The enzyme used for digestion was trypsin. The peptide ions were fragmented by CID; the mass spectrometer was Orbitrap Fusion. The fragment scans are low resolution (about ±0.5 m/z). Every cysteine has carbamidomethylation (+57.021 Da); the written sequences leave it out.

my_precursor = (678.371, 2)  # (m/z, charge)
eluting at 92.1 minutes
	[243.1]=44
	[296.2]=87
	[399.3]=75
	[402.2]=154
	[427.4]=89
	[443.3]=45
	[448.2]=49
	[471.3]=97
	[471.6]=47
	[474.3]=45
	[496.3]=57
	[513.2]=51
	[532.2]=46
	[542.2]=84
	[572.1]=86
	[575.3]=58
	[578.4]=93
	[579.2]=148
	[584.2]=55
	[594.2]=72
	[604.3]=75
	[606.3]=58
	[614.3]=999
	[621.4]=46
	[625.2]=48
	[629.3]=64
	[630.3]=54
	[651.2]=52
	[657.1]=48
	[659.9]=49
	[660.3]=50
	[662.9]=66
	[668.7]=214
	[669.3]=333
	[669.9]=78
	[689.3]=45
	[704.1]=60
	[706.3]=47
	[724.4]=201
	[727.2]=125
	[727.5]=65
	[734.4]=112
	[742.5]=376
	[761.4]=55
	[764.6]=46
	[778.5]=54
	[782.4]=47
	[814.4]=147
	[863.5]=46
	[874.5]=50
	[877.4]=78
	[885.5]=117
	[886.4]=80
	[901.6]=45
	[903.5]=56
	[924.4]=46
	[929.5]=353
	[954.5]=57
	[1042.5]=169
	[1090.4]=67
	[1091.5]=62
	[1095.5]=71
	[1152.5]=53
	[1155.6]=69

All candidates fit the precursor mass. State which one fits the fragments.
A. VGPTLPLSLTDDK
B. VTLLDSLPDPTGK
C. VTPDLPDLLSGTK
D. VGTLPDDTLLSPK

Answer B: VTLLDSLPDPTGK. The b and y ion matches total 1 for A, 14 for B, 3 for C and 1 for D.

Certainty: 99%
What each peak is: 402.2 (y4), 614.3 (y6), 727.2 (y7), 814.4 (y8), 929.5 (y9), 1042.5 (y10), 1155.6 (y11), 578.4 (y11²⁺), 427.4 (b4), 542.2 (b5), 629.3 (b6), 742.5 (b7), 954.5 (b9), 1152.5 (b11), 296.2 (b3-H2O), 724.4 (b7-H2O), 399.3 (a4), 669.3 (p-H2O²⁺)